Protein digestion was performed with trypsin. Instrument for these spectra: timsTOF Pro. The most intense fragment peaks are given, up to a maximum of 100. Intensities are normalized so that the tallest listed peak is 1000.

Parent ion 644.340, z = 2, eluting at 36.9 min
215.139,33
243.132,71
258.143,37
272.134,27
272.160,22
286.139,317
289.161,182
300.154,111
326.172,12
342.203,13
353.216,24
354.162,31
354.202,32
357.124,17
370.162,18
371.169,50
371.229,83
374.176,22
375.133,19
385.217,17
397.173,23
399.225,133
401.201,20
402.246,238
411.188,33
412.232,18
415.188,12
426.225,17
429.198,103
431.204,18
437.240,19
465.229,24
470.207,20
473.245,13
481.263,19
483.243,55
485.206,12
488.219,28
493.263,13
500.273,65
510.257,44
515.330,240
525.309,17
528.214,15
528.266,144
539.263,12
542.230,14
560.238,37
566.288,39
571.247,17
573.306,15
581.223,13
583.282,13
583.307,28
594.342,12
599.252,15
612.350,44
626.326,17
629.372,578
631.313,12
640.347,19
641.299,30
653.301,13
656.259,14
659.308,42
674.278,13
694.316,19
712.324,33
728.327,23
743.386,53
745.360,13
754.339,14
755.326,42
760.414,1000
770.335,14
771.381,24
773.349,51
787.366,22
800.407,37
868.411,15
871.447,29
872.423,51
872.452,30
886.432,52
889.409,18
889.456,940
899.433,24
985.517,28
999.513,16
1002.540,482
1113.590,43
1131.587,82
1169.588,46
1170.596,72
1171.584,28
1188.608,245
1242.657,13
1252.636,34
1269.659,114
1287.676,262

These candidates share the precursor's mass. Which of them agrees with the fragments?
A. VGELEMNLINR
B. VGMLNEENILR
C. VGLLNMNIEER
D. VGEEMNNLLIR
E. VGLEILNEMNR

Result: A, VGELEMNLINR. Matched b and y ions: 17 for A, 5 for B, 3 for C, 6 for D and 7 for E.

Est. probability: 99%
Peak labels:
internal-EL-CO	215.139
internal-EL	243.132
a3	258.143
y2-NH3	272.134
b3	286.139
y2	289.161
internal-GEL	300.154
internal-EMN-H2O	357.124
a4	371.229
internal-LEM	374.176
internal-EMN	375.133
y3-NH3	385.217
b4	399.225
y3	402.246
internal-GELE	429.198
internal-LEMN	488.219
y8-NH3 2+	493.263
a5	500.273
b5-H2O	510.257
y4	515.330
b5	528.266
y9 2+	566.288
y5-NH3	612.350
y5	629.372
a6	631.313
b6-H2O	641.299
b6	659.308
y6-NH3	743.386
a7	745.360
y6	760.414
b7	773.349
y7-H2O	871.447
y7-NH3	872.423
y7-H2O isotope	872.452
b8	886.432
y7	889.456
y8-NH3	985.517
b9	999.513
y8	1002.540
y9	1131.587
y10-H2O	1170.596
y10-NH3	1171.584
y10	1188.608
parent	1287.676